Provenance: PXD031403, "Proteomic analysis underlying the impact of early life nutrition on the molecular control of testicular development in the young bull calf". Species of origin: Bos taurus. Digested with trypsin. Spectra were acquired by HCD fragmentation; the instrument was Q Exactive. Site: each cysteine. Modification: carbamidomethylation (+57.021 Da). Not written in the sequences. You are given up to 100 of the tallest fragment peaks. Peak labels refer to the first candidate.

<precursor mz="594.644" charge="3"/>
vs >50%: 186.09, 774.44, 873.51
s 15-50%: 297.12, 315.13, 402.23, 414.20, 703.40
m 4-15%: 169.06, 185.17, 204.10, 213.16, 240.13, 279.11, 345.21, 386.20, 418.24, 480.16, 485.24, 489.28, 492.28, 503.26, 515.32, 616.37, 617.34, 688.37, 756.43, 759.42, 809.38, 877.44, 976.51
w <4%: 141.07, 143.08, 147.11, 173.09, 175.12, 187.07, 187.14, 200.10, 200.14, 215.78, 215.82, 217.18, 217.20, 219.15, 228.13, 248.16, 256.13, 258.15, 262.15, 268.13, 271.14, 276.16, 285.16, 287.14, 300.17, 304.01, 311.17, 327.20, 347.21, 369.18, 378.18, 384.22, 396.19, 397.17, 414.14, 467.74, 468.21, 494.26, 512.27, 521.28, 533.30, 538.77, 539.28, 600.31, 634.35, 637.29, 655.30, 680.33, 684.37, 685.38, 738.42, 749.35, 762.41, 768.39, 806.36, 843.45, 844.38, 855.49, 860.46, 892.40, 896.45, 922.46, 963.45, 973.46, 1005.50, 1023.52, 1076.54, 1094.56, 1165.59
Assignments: 489.28: y5, 617.34: y6, 809.38: b8, 418.24: y4, 688.37: y7, 759.42: y8, 503.26: b10-H2O²⁺, 922.46: b9, 512.27: b10²⁺, 396.19: b8-H2O²⁺, 1005.50: b10-H2O, 860.46: y9, 300.17: y6-H2O²⁺, 347.21: y3, 175.12: y1, 539.28: b11-H2O²⁺ M+1, 1076.54: b11-H2O, 600.31: y6-NH3, 1023.52: b10, 538.77: b11-H2O²⁺, 276.16: y2, 327.20: b4, 143.08: b2, 1094.56: b11, 1165.59: b12, 680.33: b7
Proposed peptide: AALAHSEEITAAQAAATR (0.90)
Matched intensity: 13% | Cleavages seen: 13 of 17 | Protein: Plectin (PLEC, A0A3Q1MRS3) | Species: Bos taurus | Neutral mass: 1780.910 Da